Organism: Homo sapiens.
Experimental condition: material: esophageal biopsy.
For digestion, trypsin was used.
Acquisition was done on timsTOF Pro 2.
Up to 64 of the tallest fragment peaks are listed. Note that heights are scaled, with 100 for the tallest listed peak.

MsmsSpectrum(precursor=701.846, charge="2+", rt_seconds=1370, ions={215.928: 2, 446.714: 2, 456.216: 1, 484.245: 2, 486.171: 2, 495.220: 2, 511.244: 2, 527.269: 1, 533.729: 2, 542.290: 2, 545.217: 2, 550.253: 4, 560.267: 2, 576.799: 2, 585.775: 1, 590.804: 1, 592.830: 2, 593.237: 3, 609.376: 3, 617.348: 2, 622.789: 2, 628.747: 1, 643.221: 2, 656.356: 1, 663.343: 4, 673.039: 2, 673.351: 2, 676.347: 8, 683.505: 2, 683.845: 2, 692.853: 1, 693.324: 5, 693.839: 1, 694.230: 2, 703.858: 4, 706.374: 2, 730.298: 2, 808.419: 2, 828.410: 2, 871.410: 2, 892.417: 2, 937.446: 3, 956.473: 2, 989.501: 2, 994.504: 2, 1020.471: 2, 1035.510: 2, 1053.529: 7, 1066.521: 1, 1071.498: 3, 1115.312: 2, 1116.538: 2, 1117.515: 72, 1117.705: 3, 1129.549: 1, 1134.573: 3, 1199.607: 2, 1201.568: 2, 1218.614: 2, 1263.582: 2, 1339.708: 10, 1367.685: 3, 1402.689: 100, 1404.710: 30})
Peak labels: {"676.35": "y5", "892.42": "y7 +TD", "446.71": "y7(2+)", "1020.47": "y8 +Q", "1117.52": "y9 +P", "956.47": "y8-64", "1053.53": "y9-64", "550.25": "y9-18(2+)", "692.85": "parent-18(2+)", "1402.69": "parent"}
Candidates:
  VSVPQTDM(ox)RPEK | high
PTMs: oxidation on M8
Formula: C58H99N17O21S
Calculated mass: 1401.6922 Da
From protein: Integrin beta-4 (ITGB4, P16144)
Location: 178-189